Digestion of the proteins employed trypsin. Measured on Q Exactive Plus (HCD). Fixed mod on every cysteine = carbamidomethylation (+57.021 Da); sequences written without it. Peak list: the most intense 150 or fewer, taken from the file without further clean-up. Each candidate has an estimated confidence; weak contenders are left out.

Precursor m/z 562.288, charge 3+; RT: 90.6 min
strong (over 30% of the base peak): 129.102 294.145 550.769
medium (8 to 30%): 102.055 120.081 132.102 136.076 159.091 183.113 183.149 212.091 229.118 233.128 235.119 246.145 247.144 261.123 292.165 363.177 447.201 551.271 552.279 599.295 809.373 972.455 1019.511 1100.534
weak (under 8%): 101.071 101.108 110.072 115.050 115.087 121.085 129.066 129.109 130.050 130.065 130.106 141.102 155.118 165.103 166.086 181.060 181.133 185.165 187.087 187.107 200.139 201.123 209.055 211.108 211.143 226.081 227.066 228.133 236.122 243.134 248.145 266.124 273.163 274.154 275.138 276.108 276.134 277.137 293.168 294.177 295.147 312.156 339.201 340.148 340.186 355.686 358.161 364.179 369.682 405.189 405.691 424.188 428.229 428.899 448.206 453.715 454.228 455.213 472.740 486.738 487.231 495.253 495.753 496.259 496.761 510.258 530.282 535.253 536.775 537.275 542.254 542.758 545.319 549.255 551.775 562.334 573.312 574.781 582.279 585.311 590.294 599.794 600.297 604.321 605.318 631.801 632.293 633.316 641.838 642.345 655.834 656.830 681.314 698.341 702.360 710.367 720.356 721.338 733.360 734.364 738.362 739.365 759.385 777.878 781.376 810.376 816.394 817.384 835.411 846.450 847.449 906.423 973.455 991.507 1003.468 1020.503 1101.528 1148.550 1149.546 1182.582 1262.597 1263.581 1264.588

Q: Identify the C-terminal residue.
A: Leucine or isoleucine, i.e. L/I.

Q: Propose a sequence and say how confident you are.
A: KYPYWPHQPIENL [secure]

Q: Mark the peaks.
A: imm Q (101.071) | a1 (101.108) | imm E (102.055) | imm H (110.072) | y1 (132.102) | imm Y (136.076) | imm W (159.091) | y2-H2O (228.133) | y2-NH3 (229.118) | y2 (246.145) | b2-H2O (274.154) | b2-NH3 (275.138) | b2 (292.165) | b2 13C (293.168) | internal QPI (339.201) | internal PIE (340.186) | y3-NH3 (358.161) | internal PHQ (363.177) | internal PHQ 13C (364.179) | b5++ (369.682) | internal YPY (424.188) | internal PYW (447.201) | internal PYW 13C (448.206) | internal PIEN (454.228) | b7++ (486.738) | b4-NH3 (535.253) | b8-NH3++ (542.254) | b8-NH3++ 13C (542.758) | internal WPHQ (549.255) | b8++ (550.769) | b8++ 13C (551.271) | b8++ 13C2 (551.775) | internal PHQPI (573.312) | b9-H2O++ (590.294) | b9++ (599.295) | b9++ 13C (599.794) | b9++ 13C2 (600.297) | b10++ (655.834) | internal PYWPH (681.314) | internal PHQPIE (702.360) | a5 (710.367) | b11++ (720.356) | b5-NH3 (721.338) | b5 (738.362) | b5 13C (739.365) | internal PYWPHQ (809.373) | internal PYWPHQ 13C (810.376) | b6 (835.411) | b8 (1100.534) | b8 13C (1101.528)

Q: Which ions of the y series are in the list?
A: y1 and y2.

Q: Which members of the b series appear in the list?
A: b2, b5, b6, b7, b8, b9, b10 and b11.